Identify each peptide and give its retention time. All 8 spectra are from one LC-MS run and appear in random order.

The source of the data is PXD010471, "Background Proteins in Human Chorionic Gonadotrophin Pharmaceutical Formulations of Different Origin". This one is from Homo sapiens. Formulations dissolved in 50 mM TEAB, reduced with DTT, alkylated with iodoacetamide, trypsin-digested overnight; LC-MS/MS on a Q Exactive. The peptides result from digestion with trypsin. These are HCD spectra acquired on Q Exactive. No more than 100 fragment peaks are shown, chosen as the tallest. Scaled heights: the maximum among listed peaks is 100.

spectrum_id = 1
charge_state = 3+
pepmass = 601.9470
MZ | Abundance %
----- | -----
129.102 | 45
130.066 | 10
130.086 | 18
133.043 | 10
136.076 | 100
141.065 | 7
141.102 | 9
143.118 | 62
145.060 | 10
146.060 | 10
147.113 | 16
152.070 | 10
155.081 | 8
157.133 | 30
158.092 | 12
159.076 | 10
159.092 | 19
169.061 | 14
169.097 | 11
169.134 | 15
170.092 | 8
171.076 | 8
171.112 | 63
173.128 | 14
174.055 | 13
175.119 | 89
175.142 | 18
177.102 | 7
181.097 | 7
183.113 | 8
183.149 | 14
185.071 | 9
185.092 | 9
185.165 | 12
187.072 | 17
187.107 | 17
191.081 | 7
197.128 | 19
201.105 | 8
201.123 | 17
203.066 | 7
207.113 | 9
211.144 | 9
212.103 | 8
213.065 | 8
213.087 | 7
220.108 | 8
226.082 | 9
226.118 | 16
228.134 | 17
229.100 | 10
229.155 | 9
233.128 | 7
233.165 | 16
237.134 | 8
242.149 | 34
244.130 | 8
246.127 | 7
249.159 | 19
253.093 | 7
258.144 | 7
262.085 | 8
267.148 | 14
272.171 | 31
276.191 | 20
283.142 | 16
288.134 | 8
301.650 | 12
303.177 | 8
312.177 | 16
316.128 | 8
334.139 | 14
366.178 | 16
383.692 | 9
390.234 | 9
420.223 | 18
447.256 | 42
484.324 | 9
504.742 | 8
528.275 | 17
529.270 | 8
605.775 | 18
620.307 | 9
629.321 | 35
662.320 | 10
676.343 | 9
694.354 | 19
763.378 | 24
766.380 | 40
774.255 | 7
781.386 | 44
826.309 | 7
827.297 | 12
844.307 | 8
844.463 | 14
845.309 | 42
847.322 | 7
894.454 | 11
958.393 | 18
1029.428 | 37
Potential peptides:
1) EGFFLSDNQHTCIHR	confident, 99%
Explained peaks:
175.119,y1
312.177,y2
528.275,y4
629.321,y5
766.380,y6
383.692,y6++
894.454,y7
504.742,y8++
605.775,y10++
662.320,y11++
187.072,b2
334.139,b3
158.092,y1-NH3
169.061,b2-H2O
316.128,b3-H2O
159.076,a2
tR = 28.5 min

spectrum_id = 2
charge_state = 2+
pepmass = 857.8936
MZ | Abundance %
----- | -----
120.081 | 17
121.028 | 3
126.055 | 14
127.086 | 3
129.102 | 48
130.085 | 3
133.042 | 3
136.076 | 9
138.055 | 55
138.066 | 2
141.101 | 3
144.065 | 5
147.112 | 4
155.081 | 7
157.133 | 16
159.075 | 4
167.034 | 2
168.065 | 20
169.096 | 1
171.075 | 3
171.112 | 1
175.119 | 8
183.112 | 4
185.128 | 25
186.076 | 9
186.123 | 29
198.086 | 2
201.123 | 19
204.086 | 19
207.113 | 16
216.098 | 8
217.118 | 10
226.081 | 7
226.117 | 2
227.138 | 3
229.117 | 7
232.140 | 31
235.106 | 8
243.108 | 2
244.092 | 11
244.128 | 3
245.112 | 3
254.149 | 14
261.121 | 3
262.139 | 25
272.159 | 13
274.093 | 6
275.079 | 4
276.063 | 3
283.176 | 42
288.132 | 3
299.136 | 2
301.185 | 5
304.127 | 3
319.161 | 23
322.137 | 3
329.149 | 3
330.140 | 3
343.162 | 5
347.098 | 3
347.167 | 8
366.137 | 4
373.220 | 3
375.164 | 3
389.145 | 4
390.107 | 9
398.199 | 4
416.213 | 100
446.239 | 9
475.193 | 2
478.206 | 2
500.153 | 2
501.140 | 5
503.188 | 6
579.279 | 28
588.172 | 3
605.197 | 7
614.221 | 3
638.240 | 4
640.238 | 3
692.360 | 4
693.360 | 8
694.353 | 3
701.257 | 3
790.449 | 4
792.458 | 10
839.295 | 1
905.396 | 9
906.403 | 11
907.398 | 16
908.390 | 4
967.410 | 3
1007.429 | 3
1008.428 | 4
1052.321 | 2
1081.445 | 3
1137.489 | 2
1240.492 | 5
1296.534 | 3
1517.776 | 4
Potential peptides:
1) IASFSQNC[Carbamidomethyl]DIYPGKD	confident, 99%
Explained peaks:
262.139,y2
319.161,y3
416.213,y4
579.279,y5
692.360,y6
967.410,y8
185.128,b2
272.159,b3
908.390,b8
244.128,y2-H2O
245.112,y2-NH3
398.199,y4-H2O
254.149,b3-H2O
157.133,a2
283.176,internal PGK
304.127,internal SFS-H2O
322.137,internal SFS
330.140,internal SQN
389.145,internal C[Carbamidomethyl]DI
390.107,internal NC[Carbamidomethyl]D
446.239,internal YPGK
503.188,internal NC[Carbamidomethyl]DI
120.081,imm(F)
133.042,imm(C(cam))
136.076,imm(Y)
tR = 21.4 min

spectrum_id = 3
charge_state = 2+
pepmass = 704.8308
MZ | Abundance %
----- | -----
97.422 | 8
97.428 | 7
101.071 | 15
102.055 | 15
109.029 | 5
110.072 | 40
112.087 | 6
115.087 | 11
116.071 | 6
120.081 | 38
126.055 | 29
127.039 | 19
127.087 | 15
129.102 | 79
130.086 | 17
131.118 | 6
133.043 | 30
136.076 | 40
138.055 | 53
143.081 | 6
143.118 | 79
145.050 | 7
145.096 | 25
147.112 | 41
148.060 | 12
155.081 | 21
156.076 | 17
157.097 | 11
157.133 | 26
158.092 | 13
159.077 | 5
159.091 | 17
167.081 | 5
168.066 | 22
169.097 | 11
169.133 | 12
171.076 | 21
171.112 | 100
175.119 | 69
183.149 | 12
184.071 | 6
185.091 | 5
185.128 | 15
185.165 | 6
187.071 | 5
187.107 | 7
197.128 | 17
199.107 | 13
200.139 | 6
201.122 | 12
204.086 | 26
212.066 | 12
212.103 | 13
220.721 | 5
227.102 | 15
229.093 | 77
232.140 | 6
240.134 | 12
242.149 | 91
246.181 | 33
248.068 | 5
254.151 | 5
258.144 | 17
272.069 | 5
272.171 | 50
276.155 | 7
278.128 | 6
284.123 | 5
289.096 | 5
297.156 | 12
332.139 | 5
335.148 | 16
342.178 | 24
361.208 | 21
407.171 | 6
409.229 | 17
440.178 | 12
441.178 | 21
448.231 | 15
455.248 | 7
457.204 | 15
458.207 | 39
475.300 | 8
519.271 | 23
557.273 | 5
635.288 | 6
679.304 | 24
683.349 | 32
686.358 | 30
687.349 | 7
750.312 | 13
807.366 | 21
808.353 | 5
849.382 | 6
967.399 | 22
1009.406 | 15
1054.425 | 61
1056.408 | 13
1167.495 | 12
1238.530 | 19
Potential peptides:
1) AVALSC[Carbamidomethyl]QC[Carbamidomethyl]ALC[Carbamidomethyl]R	confident, 99%
Explained peaks:
175.119,y1
335.148,y2
448.231,y3
519.271,y4
679.304,y5
807.366,y6
967.399,y7
1054.425,y8
1167.495,y9
1238.530,y10
171.112,b2
242.149,b3
158.092,y1-NH3
143.118,a2
101.071,imm(Q)
112.087,imm(R-NH3)
133.043,imm(C(cam))
tR = 22.0 min

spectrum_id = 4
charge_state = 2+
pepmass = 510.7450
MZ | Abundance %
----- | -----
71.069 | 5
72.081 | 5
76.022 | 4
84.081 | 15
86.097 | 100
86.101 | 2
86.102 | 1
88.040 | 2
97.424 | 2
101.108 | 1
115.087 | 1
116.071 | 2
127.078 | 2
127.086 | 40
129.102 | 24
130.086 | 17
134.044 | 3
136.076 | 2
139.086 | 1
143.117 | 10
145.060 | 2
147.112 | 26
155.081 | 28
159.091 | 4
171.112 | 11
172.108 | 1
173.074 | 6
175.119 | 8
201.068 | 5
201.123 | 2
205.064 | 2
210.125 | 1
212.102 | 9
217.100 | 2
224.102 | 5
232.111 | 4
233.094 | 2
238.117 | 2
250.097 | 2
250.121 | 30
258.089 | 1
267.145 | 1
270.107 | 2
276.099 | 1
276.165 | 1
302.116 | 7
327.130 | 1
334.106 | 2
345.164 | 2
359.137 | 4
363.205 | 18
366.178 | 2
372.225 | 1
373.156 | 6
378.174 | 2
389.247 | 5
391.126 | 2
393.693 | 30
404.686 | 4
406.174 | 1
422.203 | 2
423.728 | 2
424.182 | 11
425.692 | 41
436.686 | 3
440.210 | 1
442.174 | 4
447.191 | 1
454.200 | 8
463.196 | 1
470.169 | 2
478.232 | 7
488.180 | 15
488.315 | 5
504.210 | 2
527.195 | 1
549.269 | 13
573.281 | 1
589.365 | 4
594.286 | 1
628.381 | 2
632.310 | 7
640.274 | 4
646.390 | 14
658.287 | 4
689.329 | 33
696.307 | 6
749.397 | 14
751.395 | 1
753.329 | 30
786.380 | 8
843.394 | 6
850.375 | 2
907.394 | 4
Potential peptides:
1) LGPGM[Oxidation]ADICK	confident, 98%
Explained peaks:
147.112,y1
250.121,y2
363.205,y3
478.232,y4
549.269,y5
696.307,y6
753.329,y7
850.375,y8
425.692,y8++
907.394,y9
454.200,y9++
171.112,b2
658.287,b7
129.102,y1-H2O
130.086,y1-NH3
232.111,y2-H2O
233.094,y2-NH3
632.310,y6-CH4SO
689.329,y7-CH4SO
786.380,y8-CH4SO
393.693,y8-CH4SO++
422.203,y9-CH4SO++
594.286,b7-CH4SO
640.274,b7-H2O
143.117,a2
127.086,internal GP-CO
155.081,internal GP
205.064,internal GM[Oxidation]
212.102,internal GPG
217.100,internal IC
276.099,internal GM[Oxidation]A
302.116,internal PGM[Oxidation]
334.106,internal M[Oxidation]AD
359.137,internal GPGM[Oxidation]
373.156,internal PGM[Oxidation]A
391.126,internal GM[Oxidation]AD
447.191,internal M[Oxidation]ADI
488.180,internal PGM[Oxidation]AD
84.081,imm(K-NH3)
86.097,imm(L/I)
88.040,imm(D)
101.108,imm(K)
tR = 16.7 min

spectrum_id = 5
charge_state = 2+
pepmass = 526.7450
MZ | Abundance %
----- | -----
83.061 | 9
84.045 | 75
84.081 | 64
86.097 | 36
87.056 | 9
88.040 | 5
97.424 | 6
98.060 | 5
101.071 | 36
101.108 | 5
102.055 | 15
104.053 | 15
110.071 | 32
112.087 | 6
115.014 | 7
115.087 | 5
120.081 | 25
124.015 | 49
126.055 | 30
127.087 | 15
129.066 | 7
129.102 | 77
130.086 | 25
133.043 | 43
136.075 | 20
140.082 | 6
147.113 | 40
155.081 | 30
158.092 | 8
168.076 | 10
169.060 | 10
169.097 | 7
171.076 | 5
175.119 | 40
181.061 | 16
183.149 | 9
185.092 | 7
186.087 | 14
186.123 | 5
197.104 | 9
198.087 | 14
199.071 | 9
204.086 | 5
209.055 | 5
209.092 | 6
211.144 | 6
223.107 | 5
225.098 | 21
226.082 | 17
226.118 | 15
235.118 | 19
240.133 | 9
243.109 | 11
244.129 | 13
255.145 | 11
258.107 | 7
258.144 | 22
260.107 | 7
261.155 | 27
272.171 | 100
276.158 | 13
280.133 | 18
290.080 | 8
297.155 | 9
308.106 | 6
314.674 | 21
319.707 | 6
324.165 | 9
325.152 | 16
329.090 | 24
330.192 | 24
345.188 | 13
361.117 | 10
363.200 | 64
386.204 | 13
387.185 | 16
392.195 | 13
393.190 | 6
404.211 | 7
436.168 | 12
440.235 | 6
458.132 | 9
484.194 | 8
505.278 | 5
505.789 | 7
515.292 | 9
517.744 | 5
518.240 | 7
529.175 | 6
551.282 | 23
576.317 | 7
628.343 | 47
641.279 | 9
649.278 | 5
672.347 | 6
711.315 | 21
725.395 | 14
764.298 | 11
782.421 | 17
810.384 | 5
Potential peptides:
1) QNVC[Carbamidomethyl]FQEK	confident, 99%
Explained peaks:
147.113,y1
276.158,y2
404.211,y3
551.282,y4
711.315,y5
810.384,y6
243.109,b2
649.278,b5
129.102,y1-H2O
130.086,y1-NH3
258.144,y2-H2O
386.204,y3-H2O
387.185,y3-NH3
225.098,b2-H2O
226.082,b2-NH3
324.165,b3-H2O
325.152,b3-NH3
484.194,b4-H2O
101.071,a1
517.744,precursor-H2O++
518.240,precursor-NH3++
436.168,internal C[Carbamidomethyl]FQ
84.045,imm(E-H2O)
84.081,imm(K-NH3)
87.056,imm(N)
101.108,imm(K)
102.055,imm(E)
120.081,imm(F)
133.043,imm(C(cam))
tR = 11.6 min

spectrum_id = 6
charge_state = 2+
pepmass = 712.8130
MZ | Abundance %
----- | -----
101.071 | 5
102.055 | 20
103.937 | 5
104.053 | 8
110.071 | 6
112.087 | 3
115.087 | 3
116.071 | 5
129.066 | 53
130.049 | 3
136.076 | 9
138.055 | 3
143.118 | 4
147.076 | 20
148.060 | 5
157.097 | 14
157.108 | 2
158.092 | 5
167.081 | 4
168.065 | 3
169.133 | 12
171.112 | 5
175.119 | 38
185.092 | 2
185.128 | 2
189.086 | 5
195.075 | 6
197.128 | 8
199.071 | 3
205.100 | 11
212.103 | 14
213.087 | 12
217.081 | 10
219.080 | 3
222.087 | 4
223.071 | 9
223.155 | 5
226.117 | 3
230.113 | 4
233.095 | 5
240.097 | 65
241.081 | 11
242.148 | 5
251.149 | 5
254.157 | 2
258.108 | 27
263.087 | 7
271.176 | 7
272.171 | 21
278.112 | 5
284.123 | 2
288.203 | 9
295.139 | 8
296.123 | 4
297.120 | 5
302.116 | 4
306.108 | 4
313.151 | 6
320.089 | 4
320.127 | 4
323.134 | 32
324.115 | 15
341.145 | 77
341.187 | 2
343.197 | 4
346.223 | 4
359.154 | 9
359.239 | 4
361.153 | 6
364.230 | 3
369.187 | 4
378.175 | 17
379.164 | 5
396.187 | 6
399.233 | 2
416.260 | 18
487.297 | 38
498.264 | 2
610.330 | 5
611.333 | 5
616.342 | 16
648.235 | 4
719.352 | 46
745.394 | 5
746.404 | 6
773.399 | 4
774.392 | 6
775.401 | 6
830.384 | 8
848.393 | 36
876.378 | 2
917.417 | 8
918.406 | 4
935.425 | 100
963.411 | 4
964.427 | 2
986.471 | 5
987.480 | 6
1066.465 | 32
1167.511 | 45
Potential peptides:
1) EQTMSECEAGALR	confident, 99%
Explained peaks:
175.119,y1
288.203,y2
359.239,y3
416.260,y4
487.297,y5
616.342,y6
719.352,y7
848.393,y8
935.425,y9
1066.465,y10
1167.511,y11
258.108,b2
359.154,b3
157.108,y1-H2O
158.092,y1-NH3
271.176,y2-NH3
399.233,y4-NH3
830.384,y8-H2O
917.417,y9-H2O
918.406,y9-NH3
240.097,b2-H2O
241.081,b2-NH3
341.145,b3-H2O
102.055,a1
230.113,a2
129.066,internal AG
185.128,internal AL
189.086,internal SE-CO
199.071,internal SE-H2O
205.100,internal TM-CO
217.081,internal SE
219.080,internal MS
233.095,internal TM
242.148,internal GAL
302.116,internal TMS-H2O
320.089,internal SEC
320.127,internal TMS
361.153,internal QTM
101.071,imm(Q)
104.053,imm(M)
112.087,imm(R-NH3)
tR = 16.6 min

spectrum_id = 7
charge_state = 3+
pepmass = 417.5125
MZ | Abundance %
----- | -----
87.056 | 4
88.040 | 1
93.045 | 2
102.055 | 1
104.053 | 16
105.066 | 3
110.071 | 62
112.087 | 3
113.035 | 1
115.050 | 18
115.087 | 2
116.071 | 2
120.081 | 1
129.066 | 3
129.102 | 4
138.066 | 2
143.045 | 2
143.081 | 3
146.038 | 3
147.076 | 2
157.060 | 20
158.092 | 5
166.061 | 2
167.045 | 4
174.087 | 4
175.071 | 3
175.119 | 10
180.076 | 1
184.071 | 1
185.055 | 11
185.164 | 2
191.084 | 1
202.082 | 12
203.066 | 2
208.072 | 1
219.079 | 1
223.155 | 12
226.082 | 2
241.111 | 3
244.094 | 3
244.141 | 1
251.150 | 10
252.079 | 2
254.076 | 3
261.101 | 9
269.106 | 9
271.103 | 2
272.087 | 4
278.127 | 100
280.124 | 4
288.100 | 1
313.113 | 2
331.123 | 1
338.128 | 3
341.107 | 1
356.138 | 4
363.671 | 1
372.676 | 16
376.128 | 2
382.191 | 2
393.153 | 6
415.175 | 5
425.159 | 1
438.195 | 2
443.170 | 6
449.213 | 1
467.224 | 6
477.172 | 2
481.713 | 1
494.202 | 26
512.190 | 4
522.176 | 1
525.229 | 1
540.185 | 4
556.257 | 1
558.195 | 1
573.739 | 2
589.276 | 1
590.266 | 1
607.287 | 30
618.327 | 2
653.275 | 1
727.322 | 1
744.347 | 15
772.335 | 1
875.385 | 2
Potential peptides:
1) SNSSMHITDCR	confident, 99%
Explained peaks:
175.119,y1
278.127,y2
393.153,y3
494.202,y4
607.287,y5
744.347,y6
372.676,y6++
875.385,y7
438.195,y7++
481.713,y8++
525.229,y9++
202.082,b2
158.092,y1-NH3
261.101,y2-NH3
376.128,y3-NH3
477.172,y4-NH3
589.276,y5-H2O
727.322,y6-NH3
363.671,y6-H2O++
573.739,y10-NH3++
184.071,b2-H2O
185.055,b2-NH3
271.103,b3-H2O
272.087,b3-NH3
174.087,a2
147.076,internal SS-CO
157.060,internal SS-H2O
175.071,internal SS
191.084,internal SM-CO
219.079,internal SM
223.155,internal HI-CO
241.111,internal MH-CO
251.150,internal HI
269.106,internal MH
338.128,internal SMH-H2O
356.138,internal SMH
382.191,internal MHI
443.170,internal SSMH
467.224,internal HITD
87.056,imm(N)
88.040,imm(D)
104.053,imm(M)
110.071,imm(H)
112.087,imm(R-NH3)
tR = 12.6 min

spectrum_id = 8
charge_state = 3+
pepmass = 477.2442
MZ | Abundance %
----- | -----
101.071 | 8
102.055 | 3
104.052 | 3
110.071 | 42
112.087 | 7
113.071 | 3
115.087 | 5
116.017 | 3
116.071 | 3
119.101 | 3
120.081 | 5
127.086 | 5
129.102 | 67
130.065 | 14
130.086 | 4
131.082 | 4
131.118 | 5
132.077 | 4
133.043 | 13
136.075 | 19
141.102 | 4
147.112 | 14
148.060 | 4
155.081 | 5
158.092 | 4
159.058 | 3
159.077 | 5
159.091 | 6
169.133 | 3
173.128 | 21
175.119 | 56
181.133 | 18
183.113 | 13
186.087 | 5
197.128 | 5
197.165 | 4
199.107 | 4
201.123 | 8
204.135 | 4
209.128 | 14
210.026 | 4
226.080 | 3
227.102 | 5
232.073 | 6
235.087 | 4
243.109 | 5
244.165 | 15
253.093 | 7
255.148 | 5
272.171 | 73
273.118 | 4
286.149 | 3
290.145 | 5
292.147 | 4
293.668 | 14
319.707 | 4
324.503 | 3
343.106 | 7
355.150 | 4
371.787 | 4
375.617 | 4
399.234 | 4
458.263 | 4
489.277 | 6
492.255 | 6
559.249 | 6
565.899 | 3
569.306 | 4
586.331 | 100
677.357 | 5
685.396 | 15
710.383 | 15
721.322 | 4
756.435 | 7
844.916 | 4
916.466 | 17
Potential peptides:
1) LSANQC[Carbamidomethyl]AVPAKDR	confident, 99%
Explained peaks:
175.119,y1
290.145,y2
489.277,y4
586.331,y5
293.668,y5++
685.396,y6
756.435,y7
916.466,y8
201.123,b2
158.092,y1-NH3
273.118,y2-NH3
569.306,y5-NH3
183.113,b2-H2O
173.128,a2
244.165,a3
101.071,imm(Q)
112.087,imm(R-NH3)
133.043,imm(C(cam))
tR = 11.2 min